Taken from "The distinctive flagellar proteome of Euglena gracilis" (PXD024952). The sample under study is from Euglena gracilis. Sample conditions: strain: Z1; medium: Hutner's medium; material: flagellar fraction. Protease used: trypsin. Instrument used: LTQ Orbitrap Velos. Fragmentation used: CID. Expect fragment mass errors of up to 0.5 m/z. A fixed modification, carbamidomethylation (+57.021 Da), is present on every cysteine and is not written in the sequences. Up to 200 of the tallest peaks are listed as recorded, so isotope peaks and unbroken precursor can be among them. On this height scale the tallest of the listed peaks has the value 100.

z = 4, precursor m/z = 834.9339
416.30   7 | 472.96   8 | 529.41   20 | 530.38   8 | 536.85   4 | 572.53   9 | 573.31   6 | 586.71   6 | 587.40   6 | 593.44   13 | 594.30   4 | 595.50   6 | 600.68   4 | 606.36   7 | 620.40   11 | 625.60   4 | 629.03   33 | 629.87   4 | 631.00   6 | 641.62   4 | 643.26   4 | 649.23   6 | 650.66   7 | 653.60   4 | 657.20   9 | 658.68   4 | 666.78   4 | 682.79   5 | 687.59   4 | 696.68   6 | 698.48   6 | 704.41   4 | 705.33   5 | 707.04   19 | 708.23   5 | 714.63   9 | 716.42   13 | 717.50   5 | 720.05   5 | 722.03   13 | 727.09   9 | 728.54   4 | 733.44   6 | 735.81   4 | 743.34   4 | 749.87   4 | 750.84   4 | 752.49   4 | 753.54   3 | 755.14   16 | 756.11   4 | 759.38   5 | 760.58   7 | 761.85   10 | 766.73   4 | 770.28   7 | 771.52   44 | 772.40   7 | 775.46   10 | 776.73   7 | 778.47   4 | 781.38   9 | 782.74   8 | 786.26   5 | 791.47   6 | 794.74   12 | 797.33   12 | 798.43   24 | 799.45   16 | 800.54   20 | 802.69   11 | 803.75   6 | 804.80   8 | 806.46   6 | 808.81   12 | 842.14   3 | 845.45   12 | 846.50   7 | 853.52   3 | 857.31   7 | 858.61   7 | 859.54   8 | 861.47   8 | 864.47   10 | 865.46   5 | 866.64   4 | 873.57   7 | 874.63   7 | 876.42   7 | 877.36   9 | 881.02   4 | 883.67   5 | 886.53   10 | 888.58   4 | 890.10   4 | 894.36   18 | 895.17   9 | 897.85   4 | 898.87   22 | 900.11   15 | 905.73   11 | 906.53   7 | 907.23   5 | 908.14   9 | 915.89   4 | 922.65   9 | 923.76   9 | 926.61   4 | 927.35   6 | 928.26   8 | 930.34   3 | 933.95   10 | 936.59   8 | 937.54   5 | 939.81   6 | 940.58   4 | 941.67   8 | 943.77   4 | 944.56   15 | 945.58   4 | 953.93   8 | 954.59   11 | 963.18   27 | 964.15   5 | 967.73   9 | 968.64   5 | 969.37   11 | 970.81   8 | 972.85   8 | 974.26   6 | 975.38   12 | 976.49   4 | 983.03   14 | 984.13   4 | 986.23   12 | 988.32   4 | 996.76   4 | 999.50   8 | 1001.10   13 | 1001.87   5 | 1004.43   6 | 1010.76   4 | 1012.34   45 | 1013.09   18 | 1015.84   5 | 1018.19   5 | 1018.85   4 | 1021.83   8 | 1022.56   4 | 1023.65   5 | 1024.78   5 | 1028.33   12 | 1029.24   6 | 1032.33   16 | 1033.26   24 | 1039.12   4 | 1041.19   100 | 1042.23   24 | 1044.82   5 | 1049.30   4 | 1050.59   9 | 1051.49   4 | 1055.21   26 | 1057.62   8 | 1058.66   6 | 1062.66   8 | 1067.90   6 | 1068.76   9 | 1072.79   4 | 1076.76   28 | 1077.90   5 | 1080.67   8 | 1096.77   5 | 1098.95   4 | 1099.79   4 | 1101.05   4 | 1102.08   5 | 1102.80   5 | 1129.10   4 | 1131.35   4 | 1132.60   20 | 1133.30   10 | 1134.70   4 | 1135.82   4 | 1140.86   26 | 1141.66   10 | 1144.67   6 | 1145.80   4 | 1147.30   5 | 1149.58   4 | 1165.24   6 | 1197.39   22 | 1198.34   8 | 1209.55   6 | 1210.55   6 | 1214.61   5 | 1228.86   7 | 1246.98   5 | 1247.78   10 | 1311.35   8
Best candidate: FRPTEEALIQAGVEFVHPIEEVEEGNLQR
How sure: firm
Mods: none | Formula: C148H230N40O48 | Share of listed intensity explained: 26% | Cleavages seen: 8 of 28 | Cleavage: one end was not made by the enzyme
Labelled peaks: 529.41 = b9 2+; 587.40 = y5; 629.03 = b11 2+; 707.04 = b13 2+ or y12 2+; 716.42 = y6; 717.50 = y6 isotope; 771.52 = b14 2+; 845.45 = y7; 846.50 = y7 isotope; 944.56 = y8 or b8; 963.18 = y16 2+ or b17 2+; 1012.34 = y17 2+ or b27 3+; 1041.19 = y18 2+; 1057.62 = b9; 1058.66 = b9 isotope; 1076.76 = y19 2+; 1132.60 = b20 2+; 1140.86 = y20 2+; 1197.39 = y21 2+ or b21 2+